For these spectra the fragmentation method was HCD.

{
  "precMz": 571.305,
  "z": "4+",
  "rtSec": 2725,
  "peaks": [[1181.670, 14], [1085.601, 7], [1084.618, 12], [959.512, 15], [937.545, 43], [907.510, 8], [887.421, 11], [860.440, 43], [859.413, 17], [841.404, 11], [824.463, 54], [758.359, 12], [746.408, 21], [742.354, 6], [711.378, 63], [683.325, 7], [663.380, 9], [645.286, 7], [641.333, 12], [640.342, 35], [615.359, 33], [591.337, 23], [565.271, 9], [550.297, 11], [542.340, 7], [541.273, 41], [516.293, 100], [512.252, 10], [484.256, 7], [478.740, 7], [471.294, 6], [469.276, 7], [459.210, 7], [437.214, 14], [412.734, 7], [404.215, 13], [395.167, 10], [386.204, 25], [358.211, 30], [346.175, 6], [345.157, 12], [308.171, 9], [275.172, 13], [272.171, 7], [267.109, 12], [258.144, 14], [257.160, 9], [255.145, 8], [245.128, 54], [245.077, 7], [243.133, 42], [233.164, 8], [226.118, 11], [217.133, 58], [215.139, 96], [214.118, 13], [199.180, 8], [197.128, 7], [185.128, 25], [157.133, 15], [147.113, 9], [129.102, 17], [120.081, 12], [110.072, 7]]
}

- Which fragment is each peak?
  147.113 (y1); 275.172 (y2); 404.215 (y3); 541.273 (y4); 640.342 (y5); 214.118 (y5^3); 711.378 (y6); 824.463 (y7); 412.734 (y7^2); 937.545 (y8); 469.276 (y8^2); 1084.618 (y9); 1181.670 (y10); 591.337 (y10^2); 243.133 (b2); 129.102 (y1-H2O); 257.160 (y2-H2O); 258.144 (y2-NH3); 386.204 (y3-H2O); 215.139 (a2); 157.133 (internal LA-CO); 185.128 (internal LA); 217.133 (internal PF-CO); 245.077 (internal DE); 245.128 (internal PF); 267.109 (internal HE); 308.171 (internal AVH); 346.175 (internal TPF); 358.211 (internal PFL); 395.167 (internal HEQ); 437.214 (internal AVHE); 459.210 (internal DELT); 471.294 (internal PFLL); 110.072 (imm. H); 120.081 (imm. F)

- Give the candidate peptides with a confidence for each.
  IESANKDELTPFLLAVHEQK (almost certain, 99%)

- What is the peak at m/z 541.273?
  The ion at m/z 541.273 is y4, corresponding to the last 4 residues (HEQK), charge 1+.